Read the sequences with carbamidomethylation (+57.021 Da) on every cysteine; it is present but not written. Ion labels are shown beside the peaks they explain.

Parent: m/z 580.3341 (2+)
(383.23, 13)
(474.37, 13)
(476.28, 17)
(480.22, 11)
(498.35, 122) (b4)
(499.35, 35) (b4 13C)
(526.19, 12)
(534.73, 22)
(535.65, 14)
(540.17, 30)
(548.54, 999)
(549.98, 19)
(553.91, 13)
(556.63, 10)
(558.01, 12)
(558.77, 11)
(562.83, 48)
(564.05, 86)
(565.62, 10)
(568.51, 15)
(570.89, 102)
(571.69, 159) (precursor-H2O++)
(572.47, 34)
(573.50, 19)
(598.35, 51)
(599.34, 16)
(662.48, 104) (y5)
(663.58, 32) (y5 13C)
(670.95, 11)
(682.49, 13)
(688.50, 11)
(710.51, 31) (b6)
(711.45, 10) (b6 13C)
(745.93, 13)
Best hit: RIIDIVM(ox)QR (fairly high, 90%)
Modifications: oxidation on M7; Molecular formula: C49H90N16O14S; Calculated mass: 1158.6543 Da; Error: -0.6 ppm; Bonds covered: 2 of 8; Protein match: Kinesin-like protein KIF21B (Kif21b, Q9QXL1); Position in protein: 923-931

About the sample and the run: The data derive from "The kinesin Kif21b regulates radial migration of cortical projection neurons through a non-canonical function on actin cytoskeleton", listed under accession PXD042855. The specimen is from Mus musculus. Sample details: material: brain cortex; time: embryonic day 18. Enzyme: trypsin. The spectra come from Orbitrap Exploris 480, and fragmentation was by CID. Fragment m/z values are accurate only to about 0.5.